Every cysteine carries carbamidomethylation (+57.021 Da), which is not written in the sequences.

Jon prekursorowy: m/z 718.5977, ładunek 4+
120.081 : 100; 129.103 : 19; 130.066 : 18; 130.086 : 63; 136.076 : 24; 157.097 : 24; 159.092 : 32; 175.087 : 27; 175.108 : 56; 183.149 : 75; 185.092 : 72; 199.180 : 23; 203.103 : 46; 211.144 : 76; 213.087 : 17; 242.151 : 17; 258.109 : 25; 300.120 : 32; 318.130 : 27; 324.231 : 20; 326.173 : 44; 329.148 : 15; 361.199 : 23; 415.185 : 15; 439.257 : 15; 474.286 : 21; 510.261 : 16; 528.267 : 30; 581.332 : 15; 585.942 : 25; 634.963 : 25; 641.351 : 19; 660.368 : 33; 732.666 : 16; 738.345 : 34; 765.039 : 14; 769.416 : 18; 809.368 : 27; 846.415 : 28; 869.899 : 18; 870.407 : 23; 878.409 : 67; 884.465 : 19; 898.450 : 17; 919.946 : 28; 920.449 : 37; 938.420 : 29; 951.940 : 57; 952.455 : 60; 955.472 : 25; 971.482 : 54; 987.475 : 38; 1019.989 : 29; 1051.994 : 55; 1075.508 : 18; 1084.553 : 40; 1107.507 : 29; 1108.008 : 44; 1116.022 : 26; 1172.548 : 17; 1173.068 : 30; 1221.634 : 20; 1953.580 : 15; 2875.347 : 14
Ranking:
#1 TTDPLLQEAFGW[Oxidation]QM[Oxidation]HLSSHWIWR, probability 0.70
#2 none of these, probability 0.30
Measured neutral mass: 2870.362 Da
Fragment annotation:
immonium F 120.081
immonium W 159.092
a2 175.108
internal PL-CO 183.149
b2-H2O 185.092
b2 203.103
internal PL 211.144
internal DP 213.087
internal LQ 242.151
internal QE 258.109
b3-H2O 300.120
b3 318.130
internal PLL 324.231
internal DPL 326.173
internal QEA 329.148
y2 361.199
b4 415.185
internal DPLL 439.257
y3 474.286
b5-H2O 510.261
b5 528.267
internal PLLQE 581.332
y13+++ 585.942
y14+++ 634.963
b6 641.351
y4 660.368
b7 769.416
y13-CH4SO++ 846.415
y13-NH3++ 869.899
y13-NH3++ 13C 870.407
y13++ 878.409
y6 884.465
b8 898.450
y14-CH4SO++ 919.946
y14-CH4SO++ 13C 920.449
y14++ 951.940
b9-NH3 952.455
y15-CH4SO++ 955.472
y7 971.482
y15++ 987.475
y16-CH4SO++ 1019.989
y16++ 1051.994
y8 1084.553
y17-NH3++ 1107.507
y17-NH3++ 13C 1108.008
y17++ 1116.022
y18++ 1172.548
y9 1221.634

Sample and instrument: The study covers Legionella pneumophila subsp. pneumophila and Legionella pneumophila subsp. pneumophila str. Philadelphia 1. The sample: strain: Philadelphia 1 (ATCC 33152); extract: StrepXT affinity purification, SDS-PAGE gel band. Proteolysis was carried out with trypsin. Measured on Orbitrap Exploris 240.